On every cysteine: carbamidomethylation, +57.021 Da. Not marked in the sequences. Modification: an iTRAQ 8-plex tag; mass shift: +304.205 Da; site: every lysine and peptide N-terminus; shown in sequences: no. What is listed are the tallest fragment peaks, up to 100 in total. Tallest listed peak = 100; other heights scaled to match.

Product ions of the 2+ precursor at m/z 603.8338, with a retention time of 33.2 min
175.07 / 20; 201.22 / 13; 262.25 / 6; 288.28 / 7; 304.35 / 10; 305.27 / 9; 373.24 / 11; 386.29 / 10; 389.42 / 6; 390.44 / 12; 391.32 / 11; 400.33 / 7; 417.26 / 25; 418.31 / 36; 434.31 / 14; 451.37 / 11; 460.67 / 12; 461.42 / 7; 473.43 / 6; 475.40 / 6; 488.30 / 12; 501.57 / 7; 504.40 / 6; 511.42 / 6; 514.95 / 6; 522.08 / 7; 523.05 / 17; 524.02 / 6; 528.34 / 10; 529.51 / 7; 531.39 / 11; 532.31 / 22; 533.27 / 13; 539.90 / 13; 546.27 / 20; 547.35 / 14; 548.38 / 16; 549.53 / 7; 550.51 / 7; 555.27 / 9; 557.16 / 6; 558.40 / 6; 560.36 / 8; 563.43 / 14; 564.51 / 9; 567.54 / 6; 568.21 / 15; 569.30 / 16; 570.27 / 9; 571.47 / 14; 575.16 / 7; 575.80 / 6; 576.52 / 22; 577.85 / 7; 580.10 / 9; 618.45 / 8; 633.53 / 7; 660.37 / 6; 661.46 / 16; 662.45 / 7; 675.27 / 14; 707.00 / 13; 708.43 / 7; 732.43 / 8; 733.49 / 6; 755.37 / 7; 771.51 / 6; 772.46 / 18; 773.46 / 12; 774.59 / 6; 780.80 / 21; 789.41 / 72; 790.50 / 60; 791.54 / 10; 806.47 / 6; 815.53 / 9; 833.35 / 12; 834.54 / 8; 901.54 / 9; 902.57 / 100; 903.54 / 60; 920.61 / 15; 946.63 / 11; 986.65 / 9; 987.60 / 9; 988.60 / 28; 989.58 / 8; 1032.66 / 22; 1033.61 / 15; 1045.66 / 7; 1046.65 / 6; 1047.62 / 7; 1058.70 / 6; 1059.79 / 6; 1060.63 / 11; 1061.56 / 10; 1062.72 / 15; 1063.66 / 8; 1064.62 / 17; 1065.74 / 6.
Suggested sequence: INEEIER
Match probability: 50%
Other contenders: LNEELER, probability 45%
These differ only by I and L, which have the same mass.
Precursor neutral mass: 1205.653 Da
Marked peaks (top candidate): 789.41 y6 | 418.31 b1 | 417.26 y3 | 1032.66 b6 | 532.31 b2 | 175.07 y1 | 546.27 y4 | 772.46 b4-H2O | 661.46 b3 | 1033.61 b6 M+1 | 675.27 y5 | 528.34 y4-H2O | 662.45 b3 M+1 | 400.33 y3-NH3 | 633.53 a3 | 504.40 a2

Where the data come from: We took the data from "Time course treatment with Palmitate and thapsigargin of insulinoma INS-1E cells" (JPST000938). The sample comes from Rattus rattus. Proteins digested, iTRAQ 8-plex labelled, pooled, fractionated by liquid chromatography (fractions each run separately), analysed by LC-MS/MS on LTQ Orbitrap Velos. Recorded for this sample: material: INS-1E insulinoma cells; strain: INS-1E. The protein sample was treated with trypsin for digestion. Setup: LTQ Orbitrap Velos, CID. Fragment masses are of low resolution, good to about 0.5 m/z.